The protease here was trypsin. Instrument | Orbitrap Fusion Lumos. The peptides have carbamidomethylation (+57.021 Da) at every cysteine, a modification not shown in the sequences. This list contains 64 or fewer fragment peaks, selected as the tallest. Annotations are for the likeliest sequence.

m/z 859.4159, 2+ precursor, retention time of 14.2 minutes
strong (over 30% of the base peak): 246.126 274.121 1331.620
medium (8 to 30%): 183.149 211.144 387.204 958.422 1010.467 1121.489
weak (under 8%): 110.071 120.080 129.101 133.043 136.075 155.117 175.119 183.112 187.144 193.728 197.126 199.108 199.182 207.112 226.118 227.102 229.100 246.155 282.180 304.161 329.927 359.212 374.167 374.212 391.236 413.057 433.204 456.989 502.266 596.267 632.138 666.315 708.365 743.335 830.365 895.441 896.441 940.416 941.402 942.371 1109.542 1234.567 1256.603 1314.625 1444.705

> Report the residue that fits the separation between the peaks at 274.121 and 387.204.
They sit 113.083 apart, and that matches leucine or isoleucine (L/I) (residue mass 113.084).

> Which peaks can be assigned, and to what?
120.080: imm. F, 133.043: a1, 136.075: imm. Y, 175.119: y1, 183.149: internal IP-CO, 211.144: internal IP, 246.126: a2, 274.121: b2, 304.161: y2, 359.212: a3, 387.204: b3, 433.204: y3, 502.266: internal PLYQ, 596.267: y4, 666.315: y10^2+, 743.335: y5, 830.365: y6, 940.416: y7-H2O, 941.402: y7-NH3, 958.422: y7, 1121.489: y8, 1234.567: y9, 1331.620: y10, 1444.705: y11

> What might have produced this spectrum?
CLIPLYQSFYEER
Probability: 0.99
Next best: none close

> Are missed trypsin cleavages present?
Zero missed sites.

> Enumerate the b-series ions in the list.
b2 and b3.